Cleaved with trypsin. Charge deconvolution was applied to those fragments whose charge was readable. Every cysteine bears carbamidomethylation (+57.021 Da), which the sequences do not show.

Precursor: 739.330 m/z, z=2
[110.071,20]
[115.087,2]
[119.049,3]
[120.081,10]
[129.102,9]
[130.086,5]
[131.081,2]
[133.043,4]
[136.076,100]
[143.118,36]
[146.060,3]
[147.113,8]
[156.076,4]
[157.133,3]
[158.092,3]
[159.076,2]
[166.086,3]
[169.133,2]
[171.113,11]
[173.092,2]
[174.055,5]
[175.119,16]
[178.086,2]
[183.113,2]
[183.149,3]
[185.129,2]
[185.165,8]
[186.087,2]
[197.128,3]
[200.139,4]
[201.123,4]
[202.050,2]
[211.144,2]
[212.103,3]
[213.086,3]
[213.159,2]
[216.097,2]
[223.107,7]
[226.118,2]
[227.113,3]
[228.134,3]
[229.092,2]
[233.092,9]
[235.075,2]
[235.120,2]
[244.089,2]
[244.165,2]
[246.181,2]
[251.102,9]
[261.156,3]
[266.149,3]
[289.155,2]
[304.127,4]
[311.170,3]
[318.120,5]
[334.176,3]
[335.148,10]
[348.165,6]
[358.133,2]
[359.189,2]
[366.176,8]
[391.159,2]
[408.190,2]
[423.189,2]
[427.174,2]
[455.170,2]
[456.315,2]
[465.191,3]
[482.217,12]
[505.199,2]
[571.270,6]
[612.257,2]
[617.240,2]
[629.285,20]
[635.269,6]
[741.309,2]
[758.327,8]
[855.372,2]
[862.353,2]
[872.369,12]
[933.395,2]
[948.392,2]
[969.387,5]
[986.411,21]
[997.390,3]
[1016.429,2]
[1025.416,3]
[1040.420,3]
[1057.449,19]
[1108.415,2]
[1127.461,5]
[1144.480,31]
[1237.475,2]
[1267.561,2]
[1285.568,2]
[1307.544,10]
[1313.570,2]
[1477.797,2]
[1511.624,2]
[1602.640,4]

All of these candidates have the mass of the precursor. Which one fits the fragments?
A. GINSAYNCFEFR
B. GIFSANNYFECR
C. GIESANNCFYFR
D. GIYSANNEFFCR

Choose D, GIYSANNEFFCR. Ion matches (b and y): 5 for A, 4 for B, 3 for C and 12 for D.

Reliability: confident, 99%
Peak assignments: 120.081 -> immonium F, 131.081 -> internal-SA-CO, 133.043 -> immonium C(cam), 136.076 -> immonium Y, 143.118 -> a2, 158.092 -> y1-NH3, 159.076 -> internal-SA, 171.113 -> b2, 175.119 -> y1, 186.087 -> internal-AN, 223.107 -> internal-YS-CO, 229.092 -> internal-NN, 233.092 -> internal-YS-H2O, 251.102 -> internal-YS, 318.120 -> y2-NH3, 334.176 -> b3, 335.148 -> y2, 358.133 -> internal-NNE, 391.159 -> internal-NEF, 455.170 -> internal-FFC, 465.191 -> y3-NH3, 482.217 -> y3, 612.257 -> y4-NH3, 629.285 -> y4, 758.327 -> y5, 872.369 -> y6, 969.387 -> y7-NH3, 986.411 -> y7, 1040.420 -> y8-NH3, 1057.449 -> y8, 1127.461 -> y9-NH3, 1144.480 -> y9, 1307.544 -> y10